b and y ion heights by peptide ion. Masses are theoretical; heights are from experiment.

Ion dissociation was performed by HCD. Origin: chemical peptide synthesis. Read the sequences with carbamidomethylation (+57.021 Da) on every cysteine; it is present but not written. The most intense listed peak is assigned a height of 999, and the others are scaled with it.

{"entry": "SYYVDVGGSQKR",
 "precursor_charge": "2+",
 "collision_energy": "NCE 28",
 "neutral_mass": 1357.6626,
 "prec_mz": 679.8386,
 "mz_array": [846.443, 632.347, 554.791, 414.166, 945.511, 731.416, 251.103, 1108.575, 473.259, 175.119, 628.261, 575.326, 636.323, 513.234, 423.725],
 "intensity_array": [999, 942, 776, 692, 513, 446, 382, 306, 293, 213, 190, 120, 114, 108, 65],
 "ann": ["y8+", "y6+", "y10++", "b3+", "y9+", "y7+", "b2+", "y10+", "y9++", "y1+", "b5+", "y5+", "y11++", "b4+", "y8++"]}

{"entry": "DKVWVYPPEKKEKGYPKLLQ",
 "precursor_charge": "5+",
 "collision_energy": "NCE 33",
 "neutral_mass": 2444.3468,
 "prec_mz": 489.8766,
 "mz_array": [552.322, 529.277, 628.345, 779.454, 147.076, 519.971, 598.392, 343.198, 260.160, 244.129, 606.677, 827.980, 265.142, 818.477, 666.406, 299.700, 730.927, 791.409, 602.358, 538.311, 473.790, 761.456, 373.245, 314.676, 946.572, 1075.615, 543.300, 444.606, 1203.710, 493.261, 381.231],
 "intensity_array": [999, 387, 352, 352, 320, 220, 142, 135, 113, 99, 75, 58, 48, 42, 40, 30, 24, 20, 20, 19, 18, 18, 13, 12, 12, 11, 10, 8, 7, 4, 3],
 "ann": ["y14+++", "b4+", "b5+", "y13++", "y1+", "y13+++", "y5+", "b3+", "y2+", "b2+", "y15+++", "y14++", "b4++", "y7+", "y11++", "y5++", "y12++", "b6+", "y10++", "y9++", "y8++", "y6+", "y3+", "b5++", "y8+", "y9+", "b13+++", "y11+++", "y10+", "b8++", "y6++"]}

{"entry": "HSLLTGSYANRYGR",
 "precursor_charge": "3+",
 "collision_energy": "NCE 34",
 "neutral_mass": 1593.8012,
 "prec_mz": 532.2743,
 "mz_array": [729.378, 685.862, 225.098, 629.320, 572.778, 175.119, 522.255, 522.759, 395.204, 338.182, 333.178, 665.348],
 "intensity_array": [999, 589, 381, 353, 251, 245, 122, 78, 70, 61, 46, 35],
 "ann": ["y13++", "y12++", "b2+", "y11++", "y10++", "y1+", "y9++", "b10++", "y3+", "b3+", "y5++", "y5+"]}